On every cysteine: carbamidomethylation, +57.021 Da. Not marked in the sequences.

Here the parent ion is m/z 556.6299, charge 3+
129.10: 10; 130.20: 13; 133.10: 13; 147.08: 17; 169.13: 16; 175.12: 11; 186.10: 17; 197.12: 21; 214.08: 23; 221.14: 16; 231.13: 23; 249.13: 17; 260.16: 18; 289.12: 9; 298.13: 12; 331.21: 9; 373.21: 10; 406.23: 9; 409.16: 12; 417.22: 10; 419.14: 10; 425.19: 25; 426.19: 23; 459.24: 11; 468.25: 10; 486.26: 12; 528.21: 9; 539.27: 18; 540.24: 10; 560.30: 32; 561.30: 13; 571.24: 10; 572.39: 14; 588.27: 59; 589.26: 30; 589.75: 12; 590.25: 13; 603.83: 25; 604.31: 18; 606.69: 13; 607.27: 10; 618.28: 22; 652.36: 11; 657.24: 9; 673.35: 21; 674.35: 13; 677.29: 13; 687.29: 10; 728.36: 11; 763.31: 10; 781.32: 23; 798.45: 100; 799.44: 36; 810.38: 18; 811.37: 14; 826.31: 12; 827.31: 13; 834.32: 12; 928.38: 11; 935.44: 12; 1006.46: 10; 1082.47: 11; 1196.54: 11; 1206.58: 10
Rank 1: VNTFAEAHPEAQIIK (0.99)
Modifications: none
Formula: C75H118N20O23
Monoisotopic mass: 1666.8679 Da
Mass error: +0.0 ppm
Cleavages seen: 10 of 14
From protein: LL-diaminopimelate aminotransferase (dapL, Q10ZC3)
Position in protein: 24-38
Taxon: Trichodesmium erythraeum
Observed mass: 1666.868 Da
Residues the ladder does not order: V1-N2, A5-E6, P9-E10, A11-Q12
Ions assigned: 129.10: y1-H2O; 147.08: y1; 186.10: a2; 214.08: b2; 260.16: y2; 298.13: b3-NH3; 373.21: y3; 468.25: y8(2+); 572.39: y5; 603.83: y11(2+); 677.29: y12(2+); 728.36: y13(2+); 798.45: y7; 799.44: y7 isotope; 935.44: y8; 1006.46: y9; 1206.58: y11

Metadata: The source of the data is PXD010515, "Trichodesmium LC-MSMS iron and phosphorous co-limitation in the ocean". The biological source of the sample is Trichodesmium erythraeum IMS101. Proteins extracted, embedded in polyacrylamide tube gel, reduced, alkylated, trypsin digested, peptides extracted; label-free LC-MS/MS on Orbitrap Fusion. The sample: strain: IMS101. Proteolysis: trypsin. Instrument | Orbitrap Fusion. Fragment masses are of low resolution, good to about 0.5 m/z.